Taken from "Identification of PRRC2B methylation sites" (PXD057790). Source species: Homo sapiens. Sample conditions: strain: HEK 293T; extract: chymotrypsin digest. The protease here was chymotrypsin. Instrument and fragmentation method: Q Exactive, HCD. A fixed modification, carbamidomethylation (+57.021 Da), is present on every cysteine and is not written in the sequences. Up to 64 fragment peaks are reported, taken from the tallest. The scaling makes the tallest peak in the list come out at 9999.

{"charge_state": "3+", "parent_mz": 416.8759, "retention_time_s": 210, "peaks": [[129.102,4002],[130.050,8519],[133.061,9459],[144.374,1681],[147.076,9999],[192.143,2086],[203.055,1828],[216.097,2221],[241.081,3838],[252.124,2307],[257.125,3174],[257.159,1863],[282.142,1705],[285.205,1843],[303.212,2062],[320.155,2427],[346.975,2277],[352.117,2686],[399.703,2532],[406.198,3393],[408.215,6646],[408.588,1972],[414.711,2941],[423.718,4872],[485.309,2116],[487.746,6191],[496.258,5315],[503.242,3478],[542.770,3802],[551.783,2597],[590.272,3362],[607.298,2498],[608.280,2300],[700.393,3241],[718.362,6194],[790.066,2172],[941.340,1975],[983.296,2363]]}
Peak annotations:
ion	m/z
y1	147.08
b4	503.24
b4 2+	252.12
b5	590.27
b6	718.36
b7 2+	423.72
b8 2+	487.75
b9 2+	551.78
y1-NH3	130.05
y2-H2O	257.13
b7-H2O 2+	414.71
b9-H2O 2+	542.77
int(NT)	216.10
int(KQ)	257.16
Sequence: MRNTSKQQQQ, probability 0.99
Chemical formula: C48H85N19O18S; Theoretical neutral mass: 1247.6041 Da; Error: +1.4 ppm; Protein match: Eukaryotic translation initiation factor 3 subunit H (EIF3H, O15372); Protein's organism: Homo sapiens; Peptide ends: one end was not made by the enzyme; Stretches of unproven order: M1-T4